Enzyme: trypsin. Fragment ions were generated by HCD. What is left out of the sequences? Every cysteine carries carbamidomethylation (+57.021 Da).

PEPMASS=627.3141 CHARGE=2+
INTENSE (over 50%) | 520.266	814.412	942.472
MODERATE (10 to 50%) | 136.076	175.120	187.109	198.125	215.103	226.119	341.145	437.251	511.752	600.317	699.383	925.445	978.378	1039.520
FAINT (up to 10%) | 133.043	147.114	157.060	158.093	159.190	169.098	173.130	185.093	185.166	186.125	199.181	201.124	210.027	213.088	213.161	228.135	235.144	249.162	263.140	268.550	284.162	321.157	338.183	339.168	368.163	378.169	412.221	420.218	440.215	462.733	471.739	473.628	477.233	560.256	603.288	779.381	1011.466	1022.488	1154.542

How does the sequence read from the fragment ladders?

At charge 2+, a precursor m/z of 627.3141 gives a neutral mass of 1252.614 Da.

We read the y series from the C-terminus, starting from water plus a proton (19.018):
y1 175.120: +156.102 = R
y2 338.183: +163.063 = Y
y3 437.251: +99.068 = V
y4 600.317: +163.066 = Y
y5 699.383: +99.066 = V
y6 814.412: +115.029 = D
y7 942.472: +128.060 = Q
y8 1039.520: +97.048 = P
y9 1154.542: +115.022 = D
From the last y ion up to MH+: 99.08 = V

The b series is read from the N-terminus and starts from a proton (1.007):
b2 215.103: +214.096 = a mass that would fit D + V
b4 440.215: +225.112 = a mass that would fit P + Q

The sequence assigned to this spectrum is VDPQDVYVYR, and its computed mass is 1252.609 Da.

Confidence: 99%
Fragment annotation:
Y immonium	136.08
y(1)-NH3	158.09
y(1)	175.12
int(DP-CO)	185.09
a(2)	187.11
int(PQ-CO)	198.13
int(DP)	213.09
b(2)	215.10
int(PQ)	226.12
int(VY-CO)	235.14
int(VY)	263.14
a(3)	284.16
y(2)-NH3	321.16
y(2)	338.18
int(DPQ)	341.15
int(DVY)	378.17
a(4)	412.22
y(3)	437.25
b(4)	440.22
y(7)-H2O(2+)	462.73
y(7)(2+)	471.74
int(DVYV)	477.23
y(8)-NH3(2+)	511.75
y(8)(2+)	520.27
y(4)	600.32
y(5)	699.38
y(6)	814.41
y(7)-NH3	925.45
y(7)	942.47
y(8)-NH3	1022.49
y(8)	1039.52
y(9)	1154.54